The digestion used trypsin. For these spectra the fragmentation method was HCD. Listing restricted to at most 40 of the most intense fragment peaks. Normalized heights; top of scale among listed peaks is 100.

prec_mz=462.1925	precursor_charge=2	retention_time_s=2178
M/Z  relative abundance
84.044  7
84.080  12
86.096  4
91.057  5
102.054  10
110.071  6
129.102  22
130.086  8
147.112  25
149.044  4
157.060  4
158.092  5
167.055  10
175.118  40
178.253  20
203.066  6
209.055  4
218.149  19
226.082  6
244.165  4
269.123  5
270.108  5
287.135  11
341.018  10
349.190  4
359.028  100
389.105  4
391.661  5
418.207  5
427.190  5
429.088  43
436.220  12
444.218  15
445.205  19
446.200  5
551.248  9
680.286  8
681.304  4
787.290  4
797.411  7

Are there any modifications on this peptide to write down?
Nope.

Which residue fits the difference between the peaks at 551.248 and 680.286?
Here the gap is 129.038, a match for glutamate (E) with its residue mass of 129.043.

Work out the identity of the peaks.
147.112	y1
129.102	y1-H2O
218.149	y2
84.080	imm(K-NH3)
436.220	y4
102.054	a1
551.248	y5
130.086	y1-NH3
680.286	y6
84.044	imm(E-H2O)
226.082	b2-H2O
418.207	y4-H2O
349.190	y3

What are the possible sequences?
1. ENEDSMAK, probability 99%

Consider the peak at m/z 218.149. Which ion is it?
mz=218.149; ion=y2; description=the last 2 residues (AK), charge 1+

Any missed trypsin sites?
Missed cleavages: none.

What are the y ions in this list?
y1, y2, y3, y4, y5 and y6.